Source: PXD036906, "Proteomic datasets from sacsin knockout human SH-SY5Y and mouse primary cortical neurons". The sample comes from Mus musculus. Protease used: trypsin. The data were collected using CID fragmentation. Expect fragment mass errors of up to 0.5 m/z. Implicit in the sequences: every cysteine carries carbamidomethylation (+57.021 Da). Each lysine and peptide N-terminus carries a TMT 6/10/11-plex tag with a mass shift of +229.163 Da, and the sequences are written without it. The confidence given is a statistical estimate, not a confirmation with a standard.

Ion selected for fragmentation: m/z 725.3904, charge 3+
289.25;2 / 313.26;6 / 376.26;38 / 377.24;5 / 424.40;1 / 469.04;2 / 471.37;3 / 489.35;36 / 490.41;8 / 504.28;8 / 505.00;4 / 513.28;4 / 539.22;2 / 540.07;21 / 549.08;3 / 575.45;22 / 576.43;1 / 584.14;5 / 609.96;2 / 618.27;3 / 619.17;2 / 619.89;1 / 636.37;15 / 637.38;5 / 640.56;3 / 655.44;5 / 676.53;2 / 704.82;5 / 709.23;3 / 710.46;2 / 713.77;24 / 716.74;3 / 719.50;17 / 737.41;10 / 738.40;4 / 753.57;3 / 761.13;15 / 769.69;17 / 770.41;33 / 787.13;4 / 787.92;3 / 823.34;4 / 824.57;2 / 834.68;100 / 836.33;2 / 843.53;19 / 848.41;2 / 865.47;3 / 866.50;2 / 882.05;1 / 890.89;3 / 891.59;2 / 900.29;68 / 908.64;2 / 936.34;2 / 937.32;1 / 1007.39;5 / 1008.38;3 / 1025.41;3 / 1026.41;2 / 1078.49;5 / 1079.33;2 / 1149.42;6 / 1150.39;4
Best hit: YTEAEIAAACQTFLK
ID confidence: confident
Modified residues: only the fixed ones
Elemental formula: C92[13C]8H158N20[15N]2O29S
Precursor mass error: -0.1 ppm
Bond coverage: 10 of 14
Protein: Alpha-ketoglutarate-dependent dioxygenase FTO (Fto, Q8BGW1)
Position in protein: 127-141
Stretches of unproven order: Y1-E5
Fragment matches:
376.26 y1
489.35 y2
636.37 y3
737.41 y4
865.47 y5
1025.41 y6
513.28 y6²⁺
676.53 y10²⁺
823.34 b5
936.34 b6
1007.39 b7
1078.49 b8
655.44 b10²⁺
769.69 b12²⁺
843.53 b13²⁺
900.29 b14²⁺
471.37 y2-H2O
761.13 b12-H2O²⁺
834.68 b13-H2O²⁺
540.07 b8²⁺ or y7-H2O²⁺
575.45 b9²⁺ or y8-H2O²⁺
377.24 y1 isotope
490.41 y2 isotope
637.38 y3 isotope
738.40 y4 isotope
866.50 y5 isotope
937.32 b6 isotope
1008.38 b7 isotope
1026.41 y6 isotope
1079.33 b8 isotope